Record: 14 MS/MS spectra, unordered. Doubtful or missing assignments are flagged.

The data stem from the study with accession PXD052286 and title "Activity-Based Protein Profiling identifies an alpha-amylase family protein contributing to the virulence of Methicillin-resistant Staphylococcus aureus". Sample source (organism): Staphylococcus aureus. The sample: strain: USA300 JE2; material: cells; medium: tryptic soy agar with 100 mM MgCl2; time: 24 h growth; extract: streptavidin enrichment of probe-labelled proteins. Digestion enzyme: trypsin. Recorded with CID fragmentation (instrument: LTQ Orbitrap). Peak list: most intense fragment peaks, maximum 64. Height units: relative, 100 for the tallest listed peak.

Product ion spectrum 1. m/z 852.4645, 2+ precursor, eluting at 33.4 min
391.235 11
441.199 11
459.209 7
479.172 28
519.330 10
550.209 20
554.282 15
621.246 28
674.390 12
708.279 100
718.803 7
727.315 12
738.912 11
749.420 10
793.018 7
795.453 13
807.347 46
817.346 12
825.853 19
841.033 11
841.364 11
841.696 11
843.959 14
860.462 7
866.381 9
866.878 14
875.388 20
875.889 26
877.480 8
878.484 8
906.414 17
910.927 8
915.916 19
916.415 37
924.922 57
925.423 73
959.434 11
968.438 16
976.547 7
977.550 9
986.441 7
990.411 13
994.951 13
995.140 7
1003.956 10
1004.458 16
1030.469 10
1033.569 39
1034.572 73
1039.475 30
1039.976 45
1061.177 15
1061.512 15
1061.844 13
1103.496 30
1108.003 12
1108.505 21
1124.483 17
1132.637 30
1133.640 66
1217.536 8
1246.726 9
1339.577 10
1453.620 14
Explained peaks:
y3: 391.24
y4: 519.33
y6: 749.42
y7: 877.48
y8: 976.55
y9: 1033.57
y10: 1132.64
b4: 459.21
b4-H2O: 441.20
b5-H2O: 554.28
precursor-NH3 2+: 843.96
y7 isotope: 878.48
Best candidate: DLETIVGVQTEKPFK (confidence 90%)
Explained intensity: 13%
Protein match: Formate acetyltransferase (pflB, Q99WZ7)

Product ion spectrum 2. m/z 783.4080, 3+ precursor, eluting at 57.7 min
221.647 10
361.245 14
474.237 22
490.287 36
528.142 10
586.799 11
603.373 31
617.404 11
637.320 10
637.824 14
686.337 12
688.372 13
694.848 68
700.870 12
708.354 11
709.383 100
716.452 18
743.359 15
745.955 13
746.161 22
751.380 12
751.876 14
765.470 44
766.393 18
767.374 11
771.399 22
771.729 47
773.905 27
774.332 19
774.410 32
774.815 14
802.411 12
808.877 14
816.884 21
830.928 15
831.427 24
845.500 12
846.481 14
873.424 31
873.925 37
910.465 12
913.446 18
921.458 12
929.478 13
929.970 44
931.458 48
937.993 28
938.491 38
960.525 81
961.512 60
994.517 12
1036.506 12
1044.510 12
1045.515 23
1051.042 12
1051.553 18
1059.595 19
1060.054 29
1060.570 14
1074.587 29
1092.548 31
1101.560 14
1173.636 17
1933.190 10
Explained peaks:
y3: 361.25
y4: 490.29
y5: 603.37
y6: 716.45
y7: 845.50
y8: 960.53
y9: 1059.60
y10: 1173.64
y12 2+: 709.38
y13 2+: 773.91
y14 2+: 830.93
y16 2+: 937.99
y18 2+: 1060.05
b4: 474.24
b6: 688.37
b7: 802.41
b8: 931.46
y12-NH3 2+: 700.87
y16-NH3 2+: 929.48
y18-H2O 2+: 1051.04
b8-H2O: 913.45
y13 2+ isotope: 774.41
y14 2+ isotope: 831.43
y16 2+ isotope: 938.49
y18-H2O 2+ isotope: 1051.55
Best candidate: TQMITLNEPFNVDELLETIK (confidence 99%)
Explained intensity: 46%

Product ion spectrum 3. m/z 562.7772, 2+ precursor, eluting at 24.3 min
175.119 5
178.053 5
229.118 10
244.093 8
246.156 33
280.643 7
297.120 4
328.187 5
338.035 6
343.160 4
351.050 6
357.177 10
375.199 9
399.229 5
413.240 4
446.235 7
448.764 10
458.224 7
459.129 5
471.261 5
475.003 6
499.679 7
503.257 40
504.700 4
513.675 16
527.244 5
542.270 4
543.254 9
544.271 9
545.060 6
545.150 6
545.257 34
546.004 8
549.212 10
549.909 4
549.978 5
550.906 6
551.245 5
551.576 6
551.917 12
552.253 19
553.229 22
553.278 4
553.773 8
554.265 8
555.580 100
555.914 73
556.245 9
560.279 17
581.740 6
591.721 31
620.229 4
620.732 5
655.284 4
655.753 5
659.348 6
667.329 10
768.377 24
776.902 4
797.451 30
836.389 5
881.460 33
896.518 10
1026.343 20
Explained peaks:
y5: 667.33
y6: 768.38
y7: 881.46
b2: 244.09
b3: 357.18
b4: 458.22
precursor-H2O 2+: 553.77
precursor-NH3 2+: 554.27
Best candidate: NELTYDELK (confidence 90%)
Explained intensity: 13%

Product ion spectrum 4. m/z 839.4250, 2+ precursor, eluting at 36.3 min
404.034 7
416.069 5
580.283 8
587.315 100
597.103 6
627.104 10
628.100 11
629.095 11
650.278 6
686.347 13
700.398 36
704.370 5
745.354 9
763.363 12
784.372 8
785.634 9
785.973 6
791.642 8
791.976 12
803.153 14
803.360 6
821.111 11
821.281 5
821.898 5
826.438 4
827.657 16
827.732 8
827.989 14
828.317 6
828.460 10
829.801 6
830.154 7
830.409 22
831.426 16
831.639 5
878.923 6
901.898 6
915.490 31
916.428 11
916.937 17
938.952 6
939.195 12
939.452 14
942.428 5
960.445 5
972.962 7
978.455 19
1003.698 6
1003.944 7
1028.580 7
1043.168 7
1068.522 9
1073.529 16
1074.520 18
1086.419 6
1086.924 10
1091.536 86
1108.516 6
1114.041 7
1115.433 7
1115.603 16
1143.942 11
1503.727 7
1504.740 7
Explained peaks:
y5: 587.32
y6: 700.40
y7: 828.46
y8: 915.49
y9: 1028.58
y10: 1115.60
b6: 650.28
b7: 763.36
b9: 978.46
b10: 1091.54
b14: 1503.73
b7-H2O: 745.35
b9-H2O: 960.45
b10-H2O: 1073.53
b10-NH3: 1074.52
b14 isotope: 1504.74
Best candidate: GDVYQSLSQLPESVR (confidence 99%)
Explained intensity: 47%

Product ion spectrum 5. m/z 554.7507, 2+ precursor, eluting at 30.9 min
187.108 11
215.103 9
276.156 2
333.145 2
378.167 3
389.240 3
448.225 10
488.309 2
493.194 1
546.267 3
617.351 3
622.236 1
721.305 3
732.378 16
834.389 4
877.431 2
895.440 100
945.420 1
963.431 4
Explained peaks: -
Best candidate: DPDFDQFPK (confidence 60%)

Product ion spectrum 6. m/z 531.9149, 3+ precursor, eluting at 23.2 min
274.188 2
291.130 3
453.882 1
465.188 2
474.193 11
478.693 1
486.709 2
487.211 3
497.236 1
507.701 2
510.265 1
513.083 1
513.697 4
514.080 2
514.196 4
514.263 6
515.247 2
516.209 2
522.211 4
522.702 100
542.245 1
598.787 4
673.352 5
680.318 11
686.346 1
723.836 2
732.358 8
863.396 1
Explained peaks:
y9 2+: 542.25
y10 2+: 598.79
y11 2+: 680.32
y11 3+: 453.88
y12 2+: 723.84
Best candidate: FSYIDDEANNHLR (confidence 90%)
Explained intensity: 11%

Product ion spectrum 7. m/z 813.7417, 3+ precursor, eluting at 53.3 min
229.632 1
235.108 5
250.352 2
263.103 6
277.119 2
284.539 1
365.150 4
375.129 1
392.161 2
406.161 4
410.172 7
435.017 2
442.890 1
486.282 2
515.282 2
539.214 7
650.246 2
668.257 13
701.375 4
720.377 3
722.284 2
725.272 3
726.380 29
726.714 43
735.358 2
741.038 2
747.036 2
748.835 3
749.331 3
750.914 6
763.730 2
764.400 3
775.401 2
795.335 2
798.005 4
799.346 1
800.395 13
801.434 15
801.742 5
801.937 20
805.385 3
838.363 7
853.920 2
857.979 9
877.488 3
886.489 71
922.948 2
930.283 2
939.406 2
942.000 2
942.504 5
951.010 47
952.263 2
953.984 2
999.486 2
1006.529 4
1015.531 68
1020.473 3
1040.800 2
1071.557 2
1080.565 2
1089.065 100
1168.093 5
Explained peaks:
y12 2+: 701.38
y13 2+: 750.91
y14 2+: 801.43
y15 2+: 857.98
y16 2+: 886.49
y17 2+: 951.01
y18 2+: 1015.53
y19 2+: 1089.07
y19 3+: 726.38
y20 3+: 775.40
b2: 263.10
b3: 410.17
b4: 539.21
b5: 668.26
b6: 725.27
b7: 838.36
b8: 939.41
y16-H2O 2+: 877.49
y17-H2O 2+: 942.00
y17-NH3 2+: 942.50
y18-H2O 2+: 1006.53
b3-H2O: 392.16
b5-H2O: 650.25
b9-H2O: 1020.47
a2: 235.11
int(FE): 277.12
int(FEE): 406.16
y19 3+ isotope: 726.71
y14 2+ isotope: 801.94
Best candidate: DFFEEGLTVEEIGLDKLDLEK (confidence 90%)
Explained intensity: 85%
Protein match: 6-phosphogluconate dehydrogenase, decarboxylating (SAV2302, A0A0H3JWW3)

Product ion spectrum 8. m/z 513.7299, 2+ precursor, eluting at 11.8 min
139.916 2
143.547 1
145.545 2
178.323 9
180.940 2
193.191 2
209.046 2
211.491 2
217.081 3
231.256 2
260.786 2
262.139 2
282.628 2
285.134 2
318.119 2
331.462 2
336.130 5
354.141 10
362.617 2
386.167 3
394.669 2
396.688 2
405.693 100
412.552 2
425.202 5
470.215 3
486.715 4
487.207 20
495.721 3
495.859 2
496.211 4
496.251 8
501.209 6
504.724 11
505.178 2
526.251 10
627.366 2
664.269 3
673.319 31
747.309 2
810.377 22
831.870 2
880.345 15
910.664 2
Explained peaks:
y2: 262.14
y3: 425.20
y4: 526.25
y5: 673.32
y6: 810.38
y6 2+: 405.69
y7 2+: 470.22
b2: 217.08
b3: 354.14
b4: 501.21
b7: 880.35
y6-H2O 2+: 396.69
b3-H2O: 336.13
b6-H2O: 747.31
precursor-H2O 2+: 504.72
int(HF): 285.13
Best candidate: SEHFTYDK (confidence 99%)
Explained intensity: 72%
Protein match: Aerobic glycerol-3-phosphate dehydrogenase (glpD, Q99UH2)

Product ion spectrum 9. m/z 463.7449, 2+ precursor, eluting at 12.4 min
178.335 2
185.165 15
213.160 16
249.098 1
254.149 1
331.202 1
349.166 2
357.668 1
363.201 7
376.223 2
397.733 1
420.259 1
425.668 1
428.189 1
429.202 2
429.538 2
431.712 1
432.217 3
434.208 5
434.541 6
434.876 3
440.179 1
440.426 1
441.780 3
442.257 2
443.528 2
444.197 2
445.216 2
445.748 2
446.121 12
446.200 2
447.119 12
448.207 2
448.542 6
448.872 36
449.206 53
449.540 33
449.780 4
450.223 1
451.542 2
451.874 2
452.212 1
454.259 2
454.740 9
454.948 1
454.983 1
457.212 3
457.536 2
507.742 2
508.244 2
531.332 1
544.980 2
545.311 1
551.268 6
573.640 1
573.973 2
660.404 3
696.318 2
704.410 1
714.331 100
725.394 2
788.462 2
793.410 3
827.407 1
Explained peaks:
y4: 450.22
y5: 551.27
y6: 714.33
y6 2+: 357.67
y7: 827.41
b2: 213.16
b3: 376.22
y6-H2O: 696.32
a2: 185.17
precursor-H2O 2+: 454.74
Best candidate: VIYTSSEK (confidence 95%)
Explained intensity: 38%

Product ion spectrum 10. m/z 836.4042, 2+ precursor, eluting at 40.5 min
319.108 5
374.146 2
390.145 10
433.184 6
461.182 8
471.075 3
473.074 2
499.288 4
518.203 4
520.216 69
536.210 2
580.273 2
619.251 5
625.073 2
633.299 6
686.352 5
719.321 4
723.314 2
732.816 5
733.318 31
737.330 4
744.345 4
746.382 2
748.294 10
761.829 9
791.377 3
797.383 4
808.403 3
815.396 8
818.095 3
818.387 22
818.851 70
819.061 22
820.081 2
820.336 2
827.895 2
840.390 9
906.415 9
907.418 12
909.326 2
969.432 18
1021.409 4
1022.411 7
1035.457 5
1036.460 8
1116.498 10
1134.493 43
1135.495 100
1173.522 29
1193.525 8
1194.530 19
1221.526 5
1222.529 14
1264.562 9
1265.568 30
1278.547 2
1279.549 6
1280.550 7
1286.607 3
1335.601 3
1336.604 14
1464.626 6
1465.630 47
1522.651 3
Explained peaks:
y4: 580.27
y6: 840.39
y7: 969.43
y8: 1116.50
y9: 1173.52
y10: 1286.61
y12 2+: 744.35
b5: 499.29
b7-NH3: 686.35
b8-NH3: 815.40
precursor-NH3 2+: 827.90
Best candidate: ALSNLGFEPYFEER (confidence 90%)
Explained intensity: 12%

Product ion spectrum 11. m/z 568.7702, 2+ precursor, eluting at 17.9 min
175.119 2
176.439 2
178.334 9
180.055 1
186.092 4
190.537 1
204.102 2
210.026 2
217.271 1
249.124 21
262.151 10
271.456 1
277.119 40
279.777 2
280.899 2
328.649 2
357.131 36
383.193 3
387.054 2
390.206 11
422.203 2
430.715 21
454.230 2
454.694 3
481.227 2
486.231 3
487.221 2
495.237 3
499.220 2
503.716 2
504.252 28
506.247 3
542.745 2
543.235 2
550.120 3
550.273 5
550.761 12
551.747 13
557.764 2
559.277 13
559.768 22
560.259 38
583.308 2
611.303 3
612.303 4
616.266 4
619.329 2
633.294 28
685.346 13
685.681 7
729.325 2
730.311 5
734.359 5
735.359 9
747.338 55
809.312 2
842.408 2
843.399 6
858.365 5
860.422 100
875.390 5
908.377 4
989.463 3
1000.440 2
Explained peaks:
y1: 175.12
y2: 262.15
y7: 860.42
y7 2+: 430.72
y8: 989.46
y8 2+: 495.24
b2: 277.12
b3: 390.21
b4: 504.25
b5: 633.29
b6: 747.34
b7: 875.39
y7-H2O: 842.41
y7-NH3: 843.40
y7-NH3 2+: 422.20
b4-H2O: 486.23
b4-NH3: 487.22
b5-NH3: 616.27
b6-H2O: 729.33
b6-NH3: 730.31
b7-NH3: 858.37
a2: 249.12
precursor-H2O 2+: 559.77
precursor-NH3 2+: 560.26
Best candidate: FELNENQSR (confidence 99%)
Explained intensity: 69%
Protein match: Uncharacterized protein SAV1921 (SAV1921, Q99SW6)

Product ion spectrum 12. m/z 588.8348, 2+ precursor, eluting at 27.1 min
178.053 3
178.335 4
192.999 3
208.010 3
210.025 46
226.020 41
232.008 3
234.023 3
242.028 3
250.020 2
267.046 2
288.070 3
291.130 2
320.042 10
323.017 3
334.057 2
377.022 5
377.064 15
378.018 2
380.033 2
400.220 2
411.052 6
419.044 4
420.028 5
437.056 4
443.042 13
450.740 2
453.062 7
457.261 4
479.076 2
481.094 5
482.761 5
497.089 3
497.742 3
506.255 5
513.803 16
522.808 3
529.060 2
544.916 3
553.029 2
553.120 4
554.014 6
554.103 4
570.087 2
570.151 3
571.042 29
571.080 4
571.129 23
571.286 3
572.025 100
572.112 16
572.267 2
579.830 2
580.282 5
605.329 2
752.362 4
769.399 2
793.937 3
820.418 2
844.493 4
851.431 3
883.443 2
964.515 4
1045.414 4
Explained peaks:
y7: 605.33
y8: 752.36
y9: 851.43
y10: 964.52
y10 2+: 482.76
precursor-H2O 2+: 579.83
Best candidate: VLLVM[Oxidation]GGSLGSK (confidence 90%)
Explained intensity: 4%
Protein match: UDP-N-acetylglucosamine--N-acetylmuramyl-(pentapeptide) pyrophosphoryl-undecaprenol N-acetylglucosamine transferase (murG, P65481)

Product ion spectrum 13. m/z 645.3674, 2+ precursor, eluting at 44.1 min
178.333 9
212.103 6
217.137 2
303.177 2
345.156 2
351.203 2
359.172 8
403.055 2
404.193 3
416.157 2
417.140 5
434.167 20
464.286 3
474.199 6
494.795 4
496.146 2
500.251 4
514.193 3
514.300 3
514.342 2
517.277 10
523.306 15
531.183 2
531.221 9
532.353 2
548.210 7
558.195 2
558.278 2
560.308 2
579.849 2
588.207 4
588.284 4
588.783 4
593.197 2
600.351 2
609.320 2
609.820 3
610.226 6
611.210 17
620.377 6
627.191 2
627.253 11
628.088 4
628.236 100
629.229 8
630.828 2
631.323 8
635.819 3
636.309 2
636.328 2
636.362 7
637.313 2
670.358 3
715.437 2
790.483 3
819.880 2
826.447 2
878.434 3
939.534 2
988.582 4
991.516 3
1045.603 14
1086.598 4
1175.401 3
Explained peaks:
y3: 351.20
y4: 464.29
y6: 620.38
y8: 790.48
y10: 988.58
y10 2+: 494.80
y11: 1045.60
y11 2+: 523.31
y12 2+: 579.85
b5: 500.25
b7: 670.36
b9: 826.45
b10: 939.53
b11: 1086.60
y11-H2O 2+: 514.30
a2: 217.14
precursor-H2O 2+: 636.36
Best candidate: MLGPTGIGVLFGK (confidence 99%)
Explained intensity: 21%
Protein match: Probable cysteine desulfurase (csd, P63518)

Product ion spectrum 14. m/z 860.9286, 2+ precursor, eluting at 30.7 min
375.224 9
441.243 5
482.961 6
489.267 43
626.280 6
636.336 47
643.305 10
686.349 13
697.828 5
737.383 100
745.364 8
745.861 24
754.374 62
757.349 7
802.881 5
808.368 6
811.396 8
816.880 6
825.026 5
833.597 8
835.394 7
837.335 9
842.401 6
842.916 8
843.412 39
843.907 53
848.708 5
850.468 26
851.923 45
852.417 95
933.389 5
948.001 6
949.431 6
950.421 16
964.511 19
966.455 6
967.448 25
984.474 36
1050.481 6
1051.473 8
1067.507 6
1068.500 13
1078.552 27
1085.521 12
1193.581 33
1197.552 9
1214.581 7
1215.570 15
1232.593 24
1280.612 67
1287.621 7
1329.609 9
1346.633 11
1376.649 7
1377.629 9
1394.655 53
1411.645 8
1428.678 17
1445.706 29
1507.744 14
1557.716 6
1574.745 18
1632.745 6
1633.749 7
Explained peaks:
y3: 375.22
y4: 489.27
y5: 636.34
y6: 737.38
y7: 850.47
y8: 964.51
y9: 1078.55
y10: 1193.58
y11: 1280.61
y12: 1394.66
y12 2+: 697.83
y13: 1507.74
y13 2+: 754.37
y14 2+: 811.40
b4: 441.24
b6: 643.31
b7: 757.35
b9: 984.47
b10: 1085.52
b11: 1232.59
b12: 1346.63
b13: 1445.71
b14: 1574.75
y12-H2O: 1376.65
y12-NH3: 1377.63
y13-H2O 2+: 745.36
y13-NH3 2+: 745.86
y14-NH3 2+: 802.88
b6-NH3: 626.28
b9-NH3: 967.45
b10-H2O: 1067.51
b10-NH3: 1068.50
b11-H2O: 1214.58
b11-NH3: 1215.57
b12-NH3: 1329.61
b13-NH3: 1428.68
b14-NH3: 1557.72
precursor-H2O 2+: 851.92
precursor-NH3 2+: 852.42
Best candidate: VNLNSDNNLTFNVEK (confidence 99%)
Explained intensity: 79%
Protein match: Chaperone protein ClpB (clpB, Q99VB5)